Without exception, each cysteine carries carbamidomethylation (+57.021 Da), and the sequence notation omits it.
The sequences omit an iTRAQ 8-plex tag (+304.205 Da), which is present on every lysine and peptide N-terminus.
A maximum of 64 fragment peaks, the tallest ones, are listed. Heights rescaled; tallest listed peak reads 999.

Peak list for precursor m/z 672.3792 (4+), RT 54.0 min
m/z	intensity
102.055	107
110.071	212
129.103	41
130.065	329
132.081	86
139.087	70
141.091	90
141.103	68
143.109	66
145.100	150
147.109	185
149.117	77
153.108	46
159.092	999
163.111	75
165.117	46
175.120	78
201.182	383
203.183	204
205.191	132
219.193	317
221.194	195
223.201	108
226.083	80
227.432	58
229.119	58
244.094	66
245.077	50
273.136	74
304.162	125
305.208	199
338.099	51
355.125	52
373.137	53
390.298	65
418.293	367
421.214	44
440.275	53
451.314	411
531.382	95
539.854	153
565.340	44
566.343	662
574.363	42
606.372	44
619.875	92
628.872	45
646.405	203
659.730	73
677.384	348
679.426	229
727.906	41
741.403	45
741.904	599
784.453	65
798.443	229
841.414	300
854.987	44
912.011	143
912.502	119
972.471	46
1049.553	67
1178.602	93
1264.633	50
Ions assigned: y1 (451.314); y2 (566.343); y3 (679.426); b1 (418.293); b2 (531.382); b3 (646.405); b4^2 (539.854); b5^2 (619.875); b7^2 (741.403); a1 (390.298); imm. E (102.055); imm. W (159.092)
Best candidate: ILDKCNEIINWLDK
How sure: very likely
Chemical formula: C100[13C]21H200N29[15N]3O33S
Error: -15.4 ppm
Explained intensity: 35%
Observed mass: 2685.488 Da

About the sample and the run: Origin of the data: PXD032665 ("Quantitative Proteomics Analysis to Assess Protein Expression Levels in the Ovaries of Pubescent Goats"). Sample origin: Capra hircus. Sample details: strain: Anhui white goat; material: ovary; itraq mix: prepubertal and pubertal ovaries. Digestion protease: trypsin. Instrument for these spectra: Q Exactive HF.